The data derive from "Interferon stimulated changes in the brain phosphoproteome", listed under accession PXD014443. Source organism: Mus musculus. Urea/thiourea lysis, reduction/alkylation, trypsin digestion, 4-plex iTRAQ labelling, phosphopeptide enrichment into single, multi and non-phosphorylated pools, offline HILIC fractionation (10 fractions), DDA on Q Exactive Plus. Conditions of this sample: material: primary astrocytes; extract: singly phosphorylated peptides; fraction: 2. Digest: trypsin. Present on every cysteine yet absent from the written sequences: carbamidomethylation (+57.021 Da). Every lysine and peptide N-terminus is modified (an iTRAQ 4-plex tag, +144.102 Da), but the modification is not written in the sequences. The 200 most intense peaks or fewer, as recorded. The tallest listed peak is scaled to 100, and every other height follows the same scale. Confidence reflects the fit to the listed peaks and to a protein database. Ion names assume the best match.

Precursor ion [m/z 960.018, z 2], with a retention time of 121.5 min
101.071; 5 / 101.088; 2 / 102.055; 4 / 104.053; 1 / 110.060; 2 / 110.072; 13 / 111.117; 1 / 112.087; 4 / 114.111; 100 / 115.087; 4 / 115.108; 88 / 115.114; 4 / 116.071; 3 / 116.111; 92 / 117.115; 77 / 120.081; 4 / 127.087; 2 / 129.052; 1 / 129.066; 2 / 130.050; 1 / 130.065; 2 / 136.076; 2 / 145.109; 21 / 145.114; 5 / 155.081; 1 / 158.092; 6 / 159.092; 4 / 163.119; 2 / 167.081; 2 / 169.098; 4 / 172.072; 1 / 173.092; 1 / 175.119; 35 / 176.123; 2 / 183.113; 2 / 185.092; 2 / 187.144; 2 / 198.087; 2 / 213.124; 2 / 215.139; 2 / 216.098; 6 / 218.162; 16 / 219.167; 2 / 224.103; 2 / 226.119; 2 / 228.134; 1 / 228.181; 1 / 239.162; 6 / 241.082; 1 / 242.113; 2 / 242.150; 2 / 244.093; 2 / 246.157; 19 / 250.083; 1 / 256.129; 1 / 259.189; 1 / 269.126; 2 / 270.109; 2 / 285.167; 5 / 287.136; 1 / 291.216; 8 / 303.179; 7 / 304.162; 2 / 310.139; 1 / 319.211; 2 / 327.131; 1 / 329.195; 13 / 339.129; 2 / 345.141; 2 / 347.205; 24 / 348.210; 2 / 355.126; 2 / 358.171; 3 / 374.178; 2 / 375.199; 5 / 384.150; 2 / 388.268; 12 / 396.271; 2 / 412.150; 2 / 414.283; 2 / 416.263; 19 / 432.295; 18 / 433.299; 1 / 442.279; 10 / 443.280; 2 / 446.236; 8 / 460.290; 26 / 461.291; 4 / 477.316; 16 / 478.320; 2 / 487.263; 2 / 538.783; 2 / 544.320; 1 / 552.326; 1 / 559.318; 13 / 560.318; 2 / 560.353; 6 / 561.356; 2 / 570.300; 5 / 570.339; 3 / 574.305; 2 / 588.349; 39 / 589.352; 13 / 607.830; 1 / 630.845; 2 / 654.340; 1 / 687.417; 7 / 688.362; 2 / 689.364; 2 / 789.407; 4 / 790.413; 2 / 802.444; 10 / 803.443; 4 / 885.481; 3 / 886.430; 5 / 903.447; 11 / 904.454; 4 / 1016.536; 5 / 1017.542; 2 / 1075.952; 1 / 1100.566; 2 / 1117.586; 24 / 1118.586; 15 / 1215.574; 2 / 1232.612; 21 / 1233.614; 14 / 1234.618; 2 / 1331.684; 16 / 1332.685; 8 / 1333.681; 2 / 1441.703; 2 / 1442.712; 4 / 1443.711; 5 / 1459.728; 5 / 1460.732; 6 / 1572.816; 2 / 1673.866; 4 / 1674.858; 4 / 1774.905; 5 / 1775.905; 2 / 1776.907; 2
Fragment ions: 175.119: y1 +R; 304.162: y2 +E; 375.199: y3 +A; 446.236: y4 +A; 559.318: y5 +L; 688.362: y6 +E; 789.407: y7 +T; 903.447: y8 +N; 1016.536: y9 +L; 1117.586: y10 +T; 1232.612: y11 +D; 1331.684: y12 +V; 1459.728: y13 +Q; 1572.816: y14 +L; 1673.866: y15 +T; 246.157: b1 +T; 347.205: b2 +T; 460.290: b3 +L; 588.349: b4 +Q; 687.417: b5 +V; 802.444: b6 +D; 158.092: y1-NH3; 287.136: y2-NH3; 358.171: y3-NH3; 886.430: y8-NH3; 1100.566: y10-NH3; 1215.574: y11-NH3; 1442.712: y13-NH3; 329.195: b2-H2O; 442.279: b3-H2O; 570.339: b4-H2O; 885.481: b7-H2O; 218.162: a1; 319.211: a2; 432.295: a3; 560.353: a4; 187.144: int. TL-CO; 198.087: int. NT-H2O; 215.139: int. TL; 216.098: int. NT; 228.134: int. QV; 242.150: int. LQ; 327.131: int. NTE-H2O; 345.141: int. NTE; 101.071: Q immonium; 102.055: E immonium; 112.087: R-NH3 immonium; 145.109: cleaved tag; 114.111: reporter ion; 115.108: reporter ion; 115.114: reporter ion; 116.111: reporter ion; 117.115: reporter ion; 176.123: y1 13C; 219.167: a1 13C; 348.210: b2 13C; 433.299: a3 13C; 443.280: b3-H2O 13C; 461.291: b3 13C; 560.318: y5 13C; 561.356: a4 13C; 589.352: b4 13C; 689.364: y6 13C; 790.413: y7 13C; 803.443: b6 13C; 904.454: y8 13C; 1017.542: y9 13C; 1118.586: y10 13C; 1233.614: y11 13C; 1234.618: y11 13C2; 1332.685: y12 13C; 1333.681: y12 13C2; 1443.711: y13-NH3 13C; 1460.732: y13 13C; 1674.858: y15 13C
Ranked matches:
1. TTLQVDTLNTELAAER, very strong
Mods: only the fixed ones
Elemental formula: C78[13C]3H139N22[15N]O30
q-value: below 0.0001
Protein match: Myosin-10 (Myh10, Q61879)
Position in protein: 1762-1777
Measured neutral mass: 1918.021 Da